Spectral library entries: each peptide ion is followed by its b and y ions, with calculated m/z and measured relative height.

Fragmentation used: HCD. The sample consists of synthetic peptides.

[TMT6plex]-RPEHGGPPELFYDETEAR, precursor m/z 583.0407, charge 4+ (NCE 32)
(175.119, 40) [y1]
(246.156, 60) [y2]
(288.494, 10) [b6³⁺]
(320.845, 20) [b7³⁺]
(375.199, 30) [y3]
(386.271, 10) [b1]
(396.210, 70) [b9³⁺]
(432.238, 170) [b6²⁺]
(433.905, 30) [b10³⁺]
(442.193, 20) [y7²⁺]
(476.246, 110) [y4]
(480.764, 70) [b7²⁺]
(515.727, 10) [y8²⁺]
(529.291, 30) [b8²⁺]
(593.812, 999) [b9²⁺]
(605.289, 180) [y5]
(650.354, 769) [b10²⁺]
(720.316, 360) [y6]
(723.888, 280) [b11²⁺]
(805.420, 10) [b12²⁺]
(862.933, 30) [b13²⁺]
(883.379, 300) [y7]
(1030.448, 90) [y8]
(1143.532, 10) [y9]

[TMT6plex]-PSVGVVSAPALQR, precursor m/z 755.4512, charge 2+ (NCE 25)
(175.119, 659) [y1]
(303.178, 60) [y2]
(414.255, 450) [b2]
(513.323, 999) [b3]
(570.345, 240) [b4]
(584.352, 360) [y5]
(655.389, 270) [y6]
(669.413, 559) [b5]
(742.421, 619) [y7]
(768.482, 509) [b6]
(841.489, 470) [y8]
(855.514, 200) [b7]
(926.551, 559) [b8]
(940.557, 140) [y9]
(997.579, 839) [y10]
(1094.641, 110) [b10]
(1096.647, 160) [y11]
(1183.679, 70) [y12]
(1207.725, 110) [b11]

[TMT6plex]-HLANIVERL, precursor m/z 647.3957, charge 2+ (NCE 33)
(132.102, 20) [y1]
(288.203, 420) [y2]
(333.200, 330) [b4²⁺]
(367.229, 999) [b1]
(389.742, 420) [b5²⁺]
(417.246, 60) [y3]
(439.276, 120) [b6²⁺]
(480.313, 430) [b2]
(503.798, 120) [b7²⁺]
(516.314, 90) [y4]
(551.350, 240) [b3]
(581.848, 729) [b8²⁺]
(629.398, 80) [y5]
(665.393, 350) [b4]
(743.441, 150) [y6]
(778.477, 330) [b5]
(814.478, 569) [y7]
(877.546, 230) [b6]
(927.562, 699) [y8]
(1006.588, 250) [b7]

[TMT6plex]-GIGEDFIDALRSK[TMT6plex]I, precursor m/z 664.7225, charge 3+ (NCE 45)
(132.102, 20) [y1]
(287.192, 340) [b1]
(366.750, 40) [y4²⁺]
(400.276, 210) [b2]
(423.292, 30) [y5²⁺]
(457.297, 160) [b3]
(458.811, 549) [y6²⁺]
(489.360, 120) [y2]
(516.324, 30) [y7²⁺]
(576.392, 340) [y3]
(586.340, 210) [b4]
(646.400, 190) [y9²⁺]
(701.367, 999) [b5]
(732.493, 30) [y4]
(796.946, 30) [y12²⁺]
(848.435, 350) [b6]
(916.614, 60) [y6]
(1031.641, 60) [y7]
(1076.546, 180) [b8]
(1147.583, 40) [b9]

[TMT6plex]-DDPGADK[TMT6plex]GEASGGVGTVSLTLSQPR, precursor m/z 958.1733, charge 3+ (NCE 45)
(175.119, 140) [y1]
(272.172, 150) [y2]
(345.197, 360) [b1]
(400.230, 30) [y3]
(460.224, 999) [b2]
(487.262, 60) [y4]
(557.277, 30) [b3]
(579.314, 30) [b7²⁺]
(600.346, 60) [y5]
(607.825, 30) [b8²⁺]
(614.298, 50) [b4]
(672.346, 80) [b9²⁺]
(685.335, 50) [b5]
(701.394, 50) [y6]
(707.864, 20) [b10²⁺]
(751.380, 20) [b11²⁺]
(779.891, 30) [b12²⁺]
(800.362, 190) [b6]
(808.402, 130) [b13²⁺]
(814.478, 40) [y7]
(857.936, 40) [b14²⁺]
(858.450, 40) [y18²⁺]
(886.447, 60) [b15²⁺]
(901.510, 80) [y8]
(1000.579, 40) [y9]
(1037.079, 30) [y19²⁺]
(1101.626, 20) [y10]
(1158.648, 120) [y11]
(1314.738, 30) [y13]
(1371.759, 50) [y14]
(1458.791, 50) [y15]
(1715.892, 30) [y18]

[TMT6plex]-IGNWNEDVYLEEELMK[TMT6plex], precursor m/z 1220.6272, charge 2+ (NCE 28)
(343.254, 689) [b1]
(376.276, 989) [y1]
(400.276, 190) [b2]
(507.316, 609) [y2]
(514.319, 320) [b3]
(620.400, 599) [y3]
(700.398, 380) [b4]
(749.443, 410) [y4]
(814.441, 200) [b5]
(878.485, 410) [y5]
(943.484, 390) [b6]
(1007.528, 320) [y6]
(1049.504, 60) [y15²⁺]
(1058.510, 999) [b7]
(1120.612, 260) [y7]
(1157.579, 340) [b8]
(1283.675, 300) [y8]
(1320.642, 230) [b9]
(1382.744, 430) [y9]
(1433.726, 150) [b10]
(1497.771, 90) [y10]

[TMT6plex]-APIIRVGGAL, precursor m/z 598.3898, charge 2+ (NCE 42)
(132.102, 150) [y1]
(203.139, 110) [y2]
(260.160, 20) [y3]
(301.207, 999) [b1]
(317.182, 20) [y4]
(390.768, 200) [b5²⁺]
(398.260, 90) [b2]
(416.250, 30) [y5]
(440.303, 30) [b6²⁺]
(448.290, 10) [y9²⁺]
(468.813, 20) [b7²⁺]
(497.324, 40) [b8²⁺]
(511.344, 769) [b3]
(532.843, 40) [b9²⁺]
(572.352, 90) [y6]
(624.428, 240) [b4]
(685.436, 110) [y7]
(798.520, 60) [y8]
(895.572, 859) [y9]

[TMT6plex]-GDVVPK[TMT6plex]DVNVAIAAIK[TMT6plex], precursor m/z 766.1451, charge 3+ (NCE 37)
(287.192, 50) [b1]
(376.276, 480) [y1]
(402.219, 410) [b2]
(489.360, 270) [y2]
(501.287, 330) [b3]
(527.837, 100) [b6²⁺]
(560.397, 340) [y3]
(585.350, 999) [b7²⁺]
(600.355, 539) [b4]
(631.434, 559) [y4]
(634.884, 210) [b8²⁺]
(691.906, 819) [b9²⁺]
(741.440, 639) [b10²⁺]
(744.518, 320) [y5]
(776.959, 939) [b11²⁺]
(800.514, 10) [y11²⁺]
(815.555, 410) [y6]
(833.501, 440) [b12²⁺]
(849.040, 569) [y12²⁺]
(869.019, 390) [b13²⁺]
(898.574, 110) [y13²⁺]
(904.538, 290) [b14²⁺]
(914.624, 120) [y7]
(948.108, 110) [y14²⁺]
(961.080, 70) [b15²⁺]
(1005.622, 20) [y15²⁺]
(1028.667, 120) [y8]
(1127.735, 130) [y9]
(1169.693, 30) [b7]
(1242.762, 40) [y10]
(1268.761, 10) [b8]
(1382.804, 20) [b9]
(1481.873, 10) [b10]
(1552.910, 20) [b11]
(1665.994, 20) [b12]
(1697.073, 30) [y12]
(1737.031, 10) [b13]

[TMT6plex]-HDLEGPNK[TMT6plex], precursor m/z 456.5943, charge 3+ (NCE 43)
(184.118, 130) [b1²⁺]
(241.632, 240) [b2²⁺]
(294.189, 100) [y3²⁺]
(298.174, 40) [b3²⁺]
(362.695, 10) [b4²⁺]
(367.229, 260) [b1]
(376.276, 300) [y1]
(482.256, 999) [b2]
(490.319, 460) [y2]
(587.371, 110) [y3]
(595.340, 110) [b3]
(644.393, 100) [y4]
(724.383, 80) [b4]
(773.435, 10) [y5]
(781.404, 50) [b5]

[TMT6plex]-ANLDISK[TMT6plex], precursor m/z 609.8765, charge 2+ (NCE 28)
(301.207, 300) [b1]
(376.276, 180) [y1]
(415.250, 250) [b2]
(463.308, 310) [y2]
(528.334, 180) [b3]
(576.392, 849) [y3]
(643.361, 999) [b4]
(691.419, 250) [y4]
(756.445, 150) [b5]
(804.503, 110) [y5]
(843.477, 60) [b6]
(918.546, 200) [y6]

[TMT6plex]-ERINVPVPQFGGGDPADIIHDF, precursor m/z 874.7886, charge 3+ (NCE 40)
(166.086, 30) [y1]
(258.161, 70) [b2²⁺]
(281.113, 60) [y2]
(359.213, 70) [b1]
(371.724, 310) [b4²⁺]
(418.172, 909) [y3]
(421.258, 250) [b5²⁺]
(469.785, 999) [b6²⁺]
(515.314, 100) [b2]
(519.319, 659) [b7²⁺]
(531.256, 90) [y4]
(567.845, 120) [b8²⁺]
(628.398, 40) [b3]
(631.875, 360) [b9²⁺]
(644.340, 30) [y5]
(705.409, 70) [b10²⁺]
(733.919, 60) [b11²⁺]
(742.441, 190) [b4]
(759.367, 20) [y6]
(790.941, 40) [b13²⁺]
(841.509, 240) [b5]
(848.454, 500) [b14²⁺]
(927.457, 90) [y8]
(932.499, 20) [b16²⁺]
(938.562, 80) [b6]
(990.013, 210) [b17²⁺]
(1037.630, 470) [b7]
(1213.548, 10) [y12]
(1262.742, 60) [b9]
(1360.617, 10) [y13]
(1409.810, 10) [b10]
(1466.832, 10) [b11]
(1695.902, 20) [b14]

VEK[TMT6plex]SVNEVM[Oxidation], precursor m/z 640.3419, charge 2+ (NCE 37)
(166.053, 999) [y1]
(229.118, 70) [b2]
(265.122, 390) [y2]
(337.208, 30) [b4²⁺]
(386.742, 20) [b5²⁺]
(443.763, 30) [b6²⁺]
(508.285, 120) [b7²⁺]
(586.376, 320) [b3]
(673.408, 629) [b4]
(772.477, 410) [b5]
(886.520, 529) [b6]
(1015.562, 639) [b7]
(1114.631, 100) [b8]

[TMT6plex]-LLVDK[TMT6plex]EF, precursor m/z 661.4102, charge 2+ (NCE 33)
(343.254, 739) [b1]
(456.338, 440) [b2]
(514.349, 190) [b5²⁺]
(555.407, 280) [b3]
(578.871, 629) [b6²⁺]
(652.387, 999) [y3]
(670.434, 819) [b4]
(767.414, 240) [y4]
(866.482, 230) [y5]
(979.566, 350) [y6]